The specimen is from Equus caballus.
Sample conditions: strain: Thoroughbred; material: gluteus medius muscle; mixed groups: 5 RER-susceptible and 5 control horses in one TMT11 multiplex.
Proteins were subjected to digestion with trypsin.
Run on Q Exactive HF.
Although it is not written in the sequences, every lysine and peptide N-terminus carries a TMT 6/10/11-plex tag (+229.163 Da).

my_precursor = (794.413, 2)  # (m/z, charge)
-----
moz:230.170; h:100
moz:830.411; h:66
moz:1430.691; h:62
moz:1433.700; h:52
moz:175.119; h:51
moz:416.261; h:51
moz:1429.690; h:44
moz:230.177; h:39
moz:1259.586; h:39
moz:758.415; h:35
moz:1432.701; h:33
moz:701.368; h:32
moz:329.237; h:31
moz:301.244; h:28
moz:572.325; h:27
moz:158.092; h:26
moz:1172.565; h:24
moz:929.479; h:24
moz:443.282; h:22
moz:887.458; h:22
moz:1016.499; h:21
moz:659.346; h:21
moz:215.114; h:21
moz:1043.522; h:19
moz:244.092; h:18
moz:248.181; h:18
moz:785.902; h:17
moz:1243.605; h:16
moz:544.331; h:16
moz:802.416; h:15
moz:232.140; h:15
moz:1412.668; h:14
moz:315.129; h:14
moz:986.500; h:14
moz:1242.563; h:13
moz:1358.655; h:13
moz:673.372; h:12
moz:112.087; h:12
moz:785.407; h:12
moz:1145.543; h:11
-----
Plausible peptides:
1. VNEEEVGGEALGR, probability 99%
Mods: only the fixed ones
Matched intensity: 75%
Backbone bonds with an ion: 12 of 12
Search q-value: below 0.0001
Protein match: Hemoglobin subunit beta (HBB, P02062)
Taxon: Equus caballus
Observed mass: 1586.811 Da
Interpreted peaks: y1+ at 175.119, y2+ at 232.140, y4+ at 416.261, y7+ at 659.346, y8+ at 758.415, y9+ at 887.458, y10+ at 1016.499, y11+ at 1145.543, y12+ at 1259.586, b1+ at 329.237, b2+ at 443.282, b3+ at 572.325, b4+ at 701.368, b5+ at 830.411, b6+ at 929.479, b7+ at 986.500, b8+ at 1043.522, b9+ at 1172.565, b10+ at 1243.605, y1-NH3+ at 158.092, y2-NH3+ at 215.114, y12-NH3+ at 1242.563, a1+ at 301.244, a3+ at 544.331, a4+ at 673.372, a5+ at 802.416, p-H2O++ at 785.407, p-NH3++ at 785.902, internal NE at 244.092, internal GGEA at 315.129, Imm-R-NH3 at 112.087, tag ion at 230.170